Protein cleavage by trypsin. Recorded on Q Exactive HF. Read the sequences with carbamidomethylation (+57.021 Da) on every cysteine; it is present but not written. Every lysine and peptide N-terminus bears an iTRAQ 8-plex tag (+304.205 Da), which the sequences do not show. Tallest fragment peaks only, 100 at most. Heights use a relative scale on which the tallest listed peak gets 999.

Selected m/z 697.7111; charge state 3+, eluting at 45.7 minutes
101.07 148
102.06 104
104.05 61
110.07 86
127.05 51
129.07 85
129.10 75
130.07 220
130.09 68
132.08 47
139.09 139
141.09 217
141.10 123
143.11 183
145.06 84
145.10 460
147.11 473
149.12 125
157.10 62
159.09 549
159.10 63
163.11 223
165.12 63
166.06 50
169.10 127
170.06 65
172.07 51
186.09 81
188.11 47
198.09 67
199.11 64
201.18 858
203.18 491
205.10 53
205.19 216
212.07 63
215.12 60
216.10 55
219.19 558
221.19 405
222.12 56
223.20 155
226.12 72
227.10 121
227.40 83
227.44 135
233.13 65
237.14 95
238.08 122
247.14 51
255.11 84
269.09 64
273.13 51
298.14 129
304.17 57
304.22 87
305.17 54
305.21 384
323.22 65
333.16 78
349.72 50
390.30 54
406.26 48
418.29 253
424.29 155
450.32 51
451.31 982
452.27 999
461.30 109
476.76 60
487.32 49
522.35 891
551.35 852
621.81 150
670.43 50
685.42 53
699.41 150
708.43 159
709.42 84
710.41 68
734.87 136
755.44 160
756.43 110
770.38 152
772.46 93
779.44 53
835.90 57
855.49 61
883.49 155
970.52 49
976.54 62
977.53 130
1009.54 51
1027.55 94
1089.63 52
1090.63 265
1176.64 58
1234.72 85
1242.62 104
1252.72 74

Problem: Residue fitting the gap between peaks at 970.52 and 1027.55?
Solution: Taking the difference yields 57.03, in agreement with glycine (G), residue mass 57.02.

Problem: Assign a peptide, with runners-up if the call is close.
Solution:
  FVFGQSGAGNNWAK (prob. 99%)

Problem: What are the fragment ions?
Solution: imm. Q 101.07, imm. W 159.09, int GAG 186.09, int SGA 216.10, whole tag 305.21, int FGQ 333.16, a1 424.29, y1 451.31, b1 452.27, y2 522.35, b2 551.35, y3 708.43, b4 755.44, a5 855.49, b5 883.49, b6 970.52, b7-H2O 1009.54, b7 1027.55

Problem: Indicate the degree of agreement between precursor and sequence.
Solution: The calculated value is m/z 697.7126, and the resulting error is -2.1 ppm.

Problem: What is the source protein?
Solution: Tubulin beta chain (TUBB4B, A0A452FM11), residues 90 to 103; the same sequence is also encoded elsewhere (other genes: 5).